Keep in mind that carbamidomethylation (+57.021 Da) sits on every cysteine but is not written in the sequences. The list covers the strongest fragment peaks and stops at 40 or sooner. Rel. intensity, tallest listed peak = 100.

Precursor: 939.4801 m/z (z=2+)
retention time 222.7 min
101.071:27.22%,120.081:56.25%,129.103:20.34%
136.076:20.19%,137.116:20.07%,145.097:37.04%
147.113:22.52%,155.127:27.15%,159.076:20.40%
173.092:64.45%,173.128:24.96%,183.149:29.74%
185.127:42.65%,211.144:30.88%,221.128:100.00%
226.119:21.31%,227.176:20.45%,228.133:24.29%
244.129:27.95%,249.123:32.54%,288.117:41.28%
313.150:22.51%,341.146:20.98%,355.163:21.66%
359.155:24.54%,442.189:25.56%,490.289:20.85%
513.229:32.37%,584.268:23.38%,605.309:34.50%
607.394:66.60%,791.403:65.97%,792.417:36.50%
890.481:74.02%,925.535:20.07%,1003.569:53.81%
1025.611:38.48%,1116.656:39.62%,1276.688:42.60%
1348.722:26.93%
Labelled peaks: 147.113 -> y1 | 490.289 -> y4 | 605.309 -> y5 | 791.403 -> y7 | 890.481 -> y8 | 1003.569 -> y9 | 1116.656 -> y10 | 1276.688 -> y11 | 173.092 -> b2 | 244.129 -> b3 | 129.103 -> y1-H2O | 226.119 -> b3-H2O | 313.150 -> b4-H2O | 442.189 -> b5-H2O | 513.229 -> b6-H2O | 584.268 -> b7-H2O | 145.097 -> a2 | 159.076 -> internal AS | 227.176 -> internal LI | 288.117 -> internal ASE | 359.155 -> internal AASE
Assignment: TAASEAACLIVSVDETIK
Posterior probability: 0.99
Formula: C79H136N20O30S
Precursor error: +0.2 ppm
Species: Homo sapiens
Precursor neutral mass: 1876.946 Da

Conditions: The sample material stems from Homo sapiens. Sample details: material: formalin-fixed paraffin-embedded tumor tissue; clinical group: diffuse large B-cell lymphoma; mixed: patient tumor and super-SILAC cell line standard; extract: tryptic peptides, strong anion exchange fractionation. Fragmentation by HCD.